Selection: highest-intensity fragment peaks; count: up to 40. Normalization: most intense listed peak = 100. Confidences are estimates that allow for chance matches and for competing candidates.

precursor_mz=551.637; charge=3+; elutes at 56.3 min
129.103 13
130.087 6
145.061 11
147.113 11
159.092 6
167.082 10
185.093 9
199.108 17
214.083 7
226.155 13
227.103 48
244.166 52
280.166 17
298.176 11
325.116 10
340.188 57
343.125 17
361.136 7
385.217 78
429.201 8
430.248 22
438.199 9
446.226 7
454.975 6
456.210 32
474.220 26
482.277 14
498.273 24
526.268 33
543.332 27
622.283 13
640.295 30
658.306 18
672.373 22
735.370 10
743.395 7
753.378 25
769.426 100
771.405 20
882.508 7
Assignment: SGSELPSILPEIWPK (99%)
Modifications: none | Calculated mass: 1651.8821 Da | Share of listed intensity explained: 86% | Bond coverage: 11 of 14 | Species: Homo sapiens
Annotated peaks: [(129.10, "y1-H2O"), (130.09, "y1-NH3"), (145.06, "b2"), (147.11, "y1"), (159.09, "imm W"), (167.08, "int(PS-H2O)"), (185.09, "int(PS)"), (199.11, "int(PE-CO)"), (214.08, "b3-H2O"), (226.16, "y2-H2O"), (227.10, "int(PE)"), (244.17, "y2"), (280.17, "int(LPS-H2O)"), (298.18, "int(LPS)"), (340.19, "int(ELP)"), (343.13, "b4-H2O"), (361.14, "b4"), (385.22, "y6++"), (430.25, "y3"), (446.23, "a5"), (456.21, "b5-H2O"), (474.22, "b5"), (526.27, "int(PEIW)"), (543.33, "y4"), (640.30, "b7-H2O"), (658.31, "b7"), (672.37, "y5"), (753.38, "b8-H2O"), (769.43, "y6"), (882.51, "y7")]

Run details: Sample species: Homo sapiens. The protease used was trypsin. The data were collected using HCD fragmentation.